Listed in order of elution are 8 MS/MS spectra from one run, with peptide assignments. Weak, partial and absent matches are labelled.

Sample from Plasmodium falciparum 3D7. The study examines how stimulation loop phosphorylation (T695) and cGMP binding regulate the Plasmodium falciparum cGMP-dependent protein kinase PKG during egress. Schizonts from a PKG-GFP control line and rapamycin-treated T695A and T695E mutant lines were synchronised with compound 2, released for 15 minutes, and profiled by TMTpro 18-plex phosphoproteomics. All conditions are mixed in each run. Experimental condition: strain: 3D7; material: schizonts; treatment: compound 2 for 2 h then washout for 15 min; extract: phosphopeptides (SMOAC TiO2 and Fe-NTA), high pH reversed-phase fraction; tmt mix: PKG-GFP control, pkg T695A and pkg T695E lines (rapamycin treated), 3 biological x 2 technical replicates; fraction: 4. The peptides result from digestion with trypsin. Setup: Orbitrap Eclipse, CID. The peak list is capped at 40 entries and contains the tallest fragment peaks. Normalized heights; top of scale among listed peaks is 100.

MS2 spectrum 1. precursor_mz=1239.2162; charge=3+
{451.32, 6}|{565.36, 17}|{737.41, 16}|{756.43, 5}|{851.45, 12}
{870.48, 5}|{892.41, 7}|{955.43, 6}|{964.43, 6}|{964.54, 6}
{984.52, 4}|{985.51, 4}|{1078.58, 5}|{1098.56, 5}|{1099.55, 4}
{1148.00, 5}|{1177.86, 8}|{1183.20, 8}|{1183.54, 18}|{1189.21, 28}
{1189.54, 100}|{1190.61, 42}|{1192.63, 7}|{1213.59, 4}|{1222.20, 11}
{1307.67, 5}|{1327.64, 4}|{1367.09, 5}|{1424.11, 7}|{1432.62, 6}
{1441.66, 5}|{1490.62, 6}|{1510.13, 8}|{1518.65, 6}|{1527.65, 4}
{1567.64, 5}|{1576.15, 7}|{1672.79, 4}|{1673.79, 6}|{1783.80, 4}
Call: not identified

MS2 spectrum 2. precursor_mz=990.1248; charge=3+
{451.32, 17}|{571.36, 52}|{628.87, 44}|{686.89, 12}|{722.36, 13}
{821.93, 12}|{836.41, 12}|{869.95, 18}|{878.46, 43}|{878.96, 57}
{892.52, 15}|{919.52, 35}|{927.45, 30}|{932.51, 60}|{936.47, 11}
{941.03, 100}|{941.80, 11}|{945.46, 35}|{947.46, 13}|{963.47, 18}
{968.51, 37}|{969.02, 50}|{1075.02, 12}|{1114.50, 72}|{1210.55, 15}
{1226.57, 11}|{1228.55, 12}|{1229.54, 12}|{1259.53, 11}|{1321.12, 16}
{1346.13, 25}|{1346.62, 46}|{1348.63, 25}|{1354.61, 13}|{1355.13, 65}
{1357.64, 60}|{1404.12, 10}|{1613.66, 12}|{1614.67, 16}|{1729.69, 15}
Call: unassigned

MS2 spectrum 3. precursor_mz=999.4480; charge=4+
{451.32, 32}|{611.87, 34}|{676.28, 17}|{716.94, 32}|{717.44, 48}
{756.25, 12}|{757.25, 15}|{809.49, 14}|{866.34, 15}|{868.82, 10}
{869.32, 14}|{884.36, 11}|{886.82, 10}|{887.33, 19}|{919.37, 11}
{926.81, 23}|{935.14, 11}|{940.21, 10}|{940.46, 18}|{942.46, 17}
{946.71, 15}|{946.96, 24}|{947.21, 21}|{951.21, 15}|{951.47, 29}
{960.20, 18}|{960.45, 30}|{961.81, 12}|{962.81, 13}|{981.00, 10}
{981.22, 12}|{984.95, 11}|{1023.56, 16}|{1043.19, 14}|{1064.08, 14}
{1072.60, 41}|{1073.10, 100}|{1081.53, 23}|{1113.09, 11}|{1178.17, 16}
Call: unidentified

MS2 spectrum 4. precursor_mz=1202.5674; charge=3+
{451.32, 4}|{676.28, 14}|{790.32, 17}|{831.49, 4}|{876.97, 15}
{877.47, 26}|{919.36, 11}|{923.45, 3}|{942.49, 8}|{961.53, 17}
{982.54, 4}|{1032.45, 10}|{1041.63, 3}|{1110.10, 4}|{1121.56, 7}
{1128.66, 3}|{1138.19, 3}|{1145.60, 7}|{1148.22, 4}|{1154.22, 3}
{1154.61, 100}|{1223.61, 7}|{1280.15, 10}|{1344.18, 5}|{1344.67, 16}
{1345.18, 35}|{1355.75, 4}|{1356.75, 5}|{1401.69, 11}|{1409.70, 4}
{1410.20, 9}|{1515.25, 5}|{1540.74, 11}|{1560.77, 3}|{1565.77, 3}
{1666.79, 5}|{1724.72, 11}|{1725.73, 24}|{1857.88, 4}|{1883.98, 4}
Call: unknown

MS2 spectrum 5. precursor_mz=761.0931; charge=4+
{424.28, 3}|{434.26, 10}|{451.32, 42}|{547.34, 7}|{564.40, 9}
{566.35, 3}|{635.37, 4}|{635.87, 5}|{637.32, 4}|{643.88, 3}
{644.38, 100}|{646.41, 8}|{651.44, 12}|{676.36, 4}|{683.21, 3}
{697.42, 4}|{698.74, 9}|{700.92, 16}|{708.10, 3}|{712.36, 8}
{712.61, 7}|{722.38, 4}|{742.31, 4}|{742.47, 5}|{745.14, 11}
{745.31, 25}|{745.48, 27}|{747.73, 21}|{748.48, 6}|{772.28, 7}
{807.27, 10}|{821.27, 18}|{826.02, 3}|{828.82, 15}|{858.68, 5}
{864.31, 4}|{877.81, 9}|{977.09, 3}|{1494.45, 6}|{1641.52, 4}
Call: unidentified

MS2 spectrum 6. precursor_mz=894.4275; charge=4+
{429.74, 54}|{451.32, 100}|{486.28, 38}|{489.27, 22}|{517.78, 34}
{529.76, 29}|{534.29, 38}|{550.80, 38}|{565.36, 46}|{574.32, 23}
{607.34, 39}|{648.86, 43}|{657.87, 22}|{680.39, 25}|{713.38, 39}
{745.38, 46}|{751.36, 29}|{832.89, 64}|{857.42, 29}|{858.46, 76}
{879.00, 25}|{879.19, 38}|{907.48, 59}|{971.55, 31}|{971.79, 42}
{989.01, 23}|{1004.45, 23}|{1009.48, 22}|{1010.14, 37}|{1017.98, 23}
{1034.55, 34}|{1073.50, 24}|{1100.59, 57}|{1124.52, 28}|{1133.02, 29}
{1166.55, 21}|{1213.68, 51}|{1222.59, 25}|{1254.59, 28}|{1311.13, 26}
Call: no reliable match

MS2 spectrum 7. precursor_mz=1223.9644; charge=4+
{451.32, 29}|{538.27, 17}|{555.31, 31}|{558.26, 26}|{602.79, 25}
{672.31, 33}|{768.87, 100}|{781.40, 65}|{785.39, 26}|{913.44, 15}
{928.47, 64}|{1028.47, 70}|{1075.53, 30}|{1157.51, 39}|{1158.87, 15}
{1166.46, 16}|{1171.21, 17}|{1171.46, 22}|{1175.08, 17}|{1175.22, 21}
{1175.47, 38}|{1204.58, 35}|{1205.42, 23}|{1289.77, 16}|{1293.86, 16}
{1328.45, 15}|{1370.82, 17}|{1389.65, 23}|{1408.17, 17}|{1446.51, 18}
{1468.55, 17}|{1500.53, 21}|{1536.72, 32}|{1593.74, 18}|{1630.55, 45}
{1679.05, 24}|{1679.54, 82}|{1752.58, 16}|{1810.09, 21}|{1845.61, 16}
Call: unassigned

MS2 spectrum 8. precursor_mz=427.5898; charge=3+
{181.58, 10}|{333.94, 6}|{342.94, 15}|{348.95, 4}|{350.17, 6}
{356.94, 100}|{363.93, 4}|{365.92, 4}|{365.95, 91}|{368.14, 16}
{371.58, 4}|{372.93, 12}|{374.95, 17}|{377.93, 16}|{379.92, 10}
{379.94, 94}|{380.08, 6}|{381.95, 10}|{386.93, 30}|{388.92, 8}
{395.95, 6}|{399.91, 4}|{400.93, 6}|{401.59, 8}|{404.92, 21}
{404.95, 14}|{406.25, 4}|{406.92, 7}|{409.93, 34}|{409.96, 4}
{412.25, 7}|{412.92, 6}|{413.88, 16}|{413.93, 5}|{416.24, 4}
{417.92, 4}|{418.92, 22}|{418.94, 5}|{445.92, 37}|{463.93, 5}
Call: no reliable match